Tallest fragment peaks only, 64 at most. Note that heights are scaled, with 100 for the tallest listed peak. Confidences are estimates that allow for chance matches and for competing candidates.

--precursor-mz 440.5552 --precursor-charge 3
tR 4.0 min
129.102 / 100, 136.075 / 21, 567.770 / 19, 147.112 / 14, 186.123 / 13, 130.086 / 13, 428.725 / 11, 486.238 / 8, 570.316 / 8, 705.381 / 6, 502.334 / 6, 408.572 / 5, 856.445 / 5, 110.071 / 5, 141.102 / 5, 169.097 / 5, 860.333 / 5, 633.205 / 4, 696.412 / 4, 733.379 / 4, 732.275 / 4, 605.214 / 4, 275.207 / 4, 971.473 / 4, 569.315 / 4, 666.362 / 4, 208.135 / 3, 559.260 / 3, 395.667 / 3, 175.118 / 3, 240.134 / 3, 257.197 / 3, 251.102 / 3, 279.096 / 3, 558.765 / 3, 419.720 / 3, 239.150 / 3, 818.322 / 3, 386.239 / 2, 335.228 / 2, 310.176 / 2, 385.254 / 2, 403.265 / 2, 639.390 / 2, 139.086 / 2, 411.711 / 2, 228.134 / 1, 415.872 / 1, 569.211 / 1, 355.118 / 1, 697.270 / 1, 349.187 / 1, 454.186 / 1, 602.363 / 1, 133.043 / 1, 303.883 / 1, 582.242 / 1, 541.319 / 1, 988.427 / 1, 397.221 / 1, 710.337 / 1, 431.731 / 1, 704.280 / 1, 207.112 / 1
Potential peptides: {"GKYDC[Carbamidomethyl]GHVQKK": "very high"}
PTMs: carbamidomethylation on C5; Chemical formula: C56H90N18O17S; Share of listed intensity explained: 73%; Bond coverage: 9 of 10; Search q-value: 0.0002; Protein: Small ribosomal subunit protein uS12m (MRPS12, O15235); Residues: 128-138; Species: Homo sapiens
Peak identities: 147.112 y1, 275.207 y2, 403.265 y3, 502.334 y4, 639.390 y5, 696.412 y6, 856.445 y7, 428.725 y7^2, 971.473 y8, 486.238 y8^2, 567.770 y9^2, 186.123 b2, 349.187 b3, 818.322 b7, 129.102 y1-18, 130.086 y1-17, 257.197 y2-18, 385.254 y3-18, 386.239 y3-17, 558.765 y9-18^2, 559.260 y9-17^2, 169.097 b2-17, 228.134 int VQ, 251.102 int YD-28, 279.096 int YD, 355.118 int C[Carbamidomethyl]GH, 454.186 int C[Carbamidomethyl]GHV, 110.071 imm(H), 133.043 imm(C(cam)), 136.075 imm(Y)

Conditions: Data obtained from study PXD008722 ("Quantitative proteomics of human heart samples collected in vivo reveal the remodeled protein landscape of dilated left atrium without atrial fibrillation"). The sample was obtained from Homo sapiens. Recorded for this sample: material: right atrium biopsy; clinical group: mitral valve regurgitation; fraction: 11. The digest was prepared with trypsin. MS instrument: Q Exactive | fragmentation: HCD.